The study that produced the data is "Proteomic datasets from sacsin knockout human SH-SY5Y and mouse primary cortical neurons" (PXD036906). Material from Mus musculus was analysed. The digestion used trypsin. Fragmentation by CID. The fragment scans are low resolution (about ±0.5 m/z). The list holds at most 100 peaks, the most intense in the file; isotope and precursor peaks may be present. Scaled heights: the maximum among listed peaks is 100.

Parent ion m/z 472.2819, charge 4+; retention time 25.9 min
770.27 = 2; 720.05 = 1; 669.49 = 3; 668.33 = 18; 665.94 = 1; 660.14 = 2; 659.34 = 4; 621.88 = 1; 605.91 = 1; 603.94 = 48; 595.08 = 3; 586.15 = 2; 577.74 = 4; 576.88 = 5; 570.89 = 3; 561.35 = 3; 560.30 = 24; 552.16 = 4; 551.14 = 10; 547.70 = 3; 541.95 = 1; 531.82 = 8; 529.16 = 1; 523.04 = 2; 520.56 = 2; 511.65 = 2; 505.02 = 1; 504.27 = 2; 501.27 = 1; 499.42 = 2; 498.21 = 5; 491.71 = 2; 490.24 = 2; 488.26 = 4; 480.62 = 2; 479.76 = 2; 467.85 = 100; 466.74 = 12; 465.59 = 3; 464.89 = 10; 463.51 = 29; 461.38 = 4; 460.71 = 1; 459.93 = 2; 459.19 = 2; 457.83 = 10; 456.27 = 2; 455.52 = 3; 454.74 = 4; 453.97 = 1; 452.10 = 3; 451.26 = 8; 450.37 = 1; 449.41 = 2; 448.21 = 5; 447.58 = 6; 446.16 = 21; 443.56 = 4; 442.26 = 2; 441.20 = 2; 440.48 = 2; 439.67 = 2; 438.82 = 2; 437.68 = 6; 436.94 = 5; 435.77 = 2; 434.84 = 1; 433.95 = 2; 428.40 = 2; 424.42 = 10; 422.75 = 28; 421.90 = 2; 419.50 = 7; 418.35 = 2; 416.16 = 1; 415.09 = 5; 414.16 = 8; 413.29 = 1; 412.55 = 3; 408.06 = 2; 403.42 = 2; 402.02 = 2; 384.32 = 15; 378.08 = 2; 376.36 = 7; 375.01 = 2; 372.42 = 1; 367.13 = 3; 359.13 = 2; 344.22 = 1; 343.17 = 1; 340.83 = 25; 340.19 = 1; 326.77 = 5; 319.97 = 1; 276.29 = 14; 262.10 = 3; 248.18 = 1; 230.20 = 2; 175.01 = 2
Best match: [TMT6plex]-ALHESGSQNK[TMT6plex]K[TMT6plex]
Est. probability: 0.99
Modifications: a TMT 6/10/11-plex tag on the N-terminus, a TMT 6/10/11-plex tag on K10 and a TMT 6/10/11-plex tag on K11 | Precursor error: -0.3 ppm | Bond coverage: 5 of 10 | Taxon: Mus musculus | Order taken from the database: A1-L2, G6-Q8, N9-K11
Peak identities: 424.42: y3(2+) | 560.30: y6(2+) | 603.94: y7(2+) | 668.33: y8(2+) | 446.16: y8(3+) | 414.16: b2 | 551.14: b3 | 276.29: b3(2+) | 340.83: b4(2+) | 384.32: b5(2+) | 467.85: precursor-H2O(4+) | 552.16: b3 iso1